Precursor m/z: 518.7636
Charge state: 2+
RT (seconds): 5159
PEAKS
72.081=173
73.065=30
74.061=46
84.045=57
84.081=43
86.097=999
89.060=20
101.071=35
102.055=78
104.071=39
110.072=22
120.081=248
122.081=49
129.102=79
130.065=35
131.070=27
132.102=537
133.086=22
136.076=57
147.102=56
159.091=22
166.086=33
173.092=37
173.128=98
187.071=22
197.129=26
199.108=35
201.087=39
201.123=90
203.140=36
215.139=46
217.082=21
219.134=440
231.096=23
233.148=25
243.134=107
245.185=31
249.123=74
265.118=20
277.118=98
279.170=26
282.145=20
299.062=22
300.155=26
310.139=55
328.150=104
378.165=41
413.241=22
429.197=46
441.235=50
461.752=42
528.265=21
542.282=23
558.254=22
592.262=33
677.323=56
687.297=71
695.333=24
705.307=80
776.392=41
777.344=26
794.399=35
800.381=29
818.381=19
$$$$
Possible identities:
1. FETPTEISL (99%)
Chemical formula: C47H73N9O17
Calculated mass: 1035.5124 Da
Share of listed intensity explained: 70%
Bonds covered: 5 of 8
Taxon: Homo sapiens
Matched peaks:
imm T 74.061
imm E-H2O 84.045
imm L/I 86.097
imm E 102.055
imm F 120.081
y1 132.102
internal-TP 199.108
y2-H2O 201.123
internal-EI-CO 215.139
y2 219.134
internal-ET 231.096
internal-EI 243.134
a2 249.123
b2 277.118
internal-TPT-H2O 282.145
internal-TPT 300.155
internal-ETP-H2O 310.139
internal-ETP 328.150
b3 378.165
internal-ETPT 429.197
internal-PTEI 441.235
internal-PTEIS 528.265
b5-H2O 558.254
b6-H2O 687.297
b6 705.307
b7-H2O 800.381

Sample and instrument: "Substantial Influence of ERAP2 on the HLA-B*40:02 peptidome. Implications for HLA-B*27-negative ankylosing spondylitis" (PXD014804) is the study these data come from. Sample from Homo sapiens. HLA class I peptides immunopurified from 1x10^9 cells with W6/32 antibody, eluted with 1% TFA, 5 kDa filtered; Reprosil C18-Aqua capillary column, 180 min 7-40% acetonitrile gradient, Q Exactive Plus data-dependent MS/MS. The sample: strain: HMy2.C1R transfected with HLA-B*40:02; material: B lymphoblastoid cells; extract: HLA class I-bound peptides (W6/32 immunoaffinity, acid elution). Keep in mind that nobody digested this sample with a protease before measuring it. Peptide fragmentation: HCD.